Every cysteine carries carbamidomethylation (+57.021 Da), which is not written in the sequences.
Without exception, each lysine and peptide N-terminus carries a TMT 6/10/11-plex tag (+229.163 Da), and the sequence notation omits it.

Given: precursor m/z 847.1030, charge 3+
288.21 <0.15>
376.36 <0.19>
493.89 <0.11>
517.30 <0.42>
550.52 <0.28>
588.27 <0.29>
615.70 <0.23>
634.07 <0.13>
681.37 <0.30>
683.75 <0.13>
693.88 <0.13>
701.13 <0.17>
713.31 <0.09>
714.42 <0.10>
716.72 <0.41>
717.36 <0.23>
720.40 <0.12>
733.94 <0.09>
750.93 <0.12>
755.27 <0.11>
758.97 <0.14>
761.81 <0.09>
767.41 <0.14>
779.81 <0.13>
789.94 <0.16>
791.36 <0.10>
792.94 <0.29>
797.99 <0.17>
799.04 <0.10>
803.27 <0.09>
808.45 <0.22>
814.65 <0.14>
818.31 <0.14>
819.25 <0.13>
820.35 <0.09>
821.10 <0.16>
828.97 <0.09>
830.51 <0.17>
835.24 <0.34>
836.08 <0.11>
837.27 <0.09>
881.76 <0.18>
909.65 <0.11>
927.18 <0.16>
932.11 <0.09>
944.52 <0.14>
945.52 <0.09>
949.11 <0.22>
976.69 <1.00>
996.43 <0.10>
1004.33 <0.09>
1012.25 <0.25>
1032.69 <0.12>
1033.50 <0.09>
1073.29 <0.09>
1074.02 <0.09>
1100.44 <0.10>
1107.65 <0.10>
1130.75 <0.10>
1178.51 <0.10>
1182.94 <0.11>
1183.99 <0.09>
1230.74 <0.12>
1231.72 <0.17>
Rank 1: AAPFTTPALMMAYDQLANDLR, probability 0.99
Molecular formula: C110[13C]4H180N27[15N]O33S2
Error: +2.3 ppm
Cleavages seen: 8 of 20
From protein: Nucleolar RNA-associated family protein (PAPYR_12486, A0ABQ8U1U5)
Location: 871-891
Taxon: Paratrimastix pyriformis
Specificity: one end was not made by the enzyme
Peaks accounted for: 288.21 [y2] | 517.30 [y4] | 588.27 [y5] | 681.37 [b11(2+)] | 716.72 [b12(2+)] | 717.36 [b5] | 944.52 [y8] | 945.52 [y8 M+1] | 976.69 [b16(2+)] | 1012.25 [b17(2+)] | 1107.65 [y9] | 1178.51 [y10] | 1230.74 [b10]

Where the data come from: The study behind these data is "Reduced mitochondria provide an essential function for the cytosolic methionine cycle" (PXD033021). Derived from Paratrimastix pyriformis. Experimental condition: material: cells; tmt channels: differential centrifugation subcellular fractions (LOPIT). enzyme=trypsin. Spectra from Orbitrap Fusion, fragmentation method CID. The fragment scans are low resolution (about ±0.5 m/z).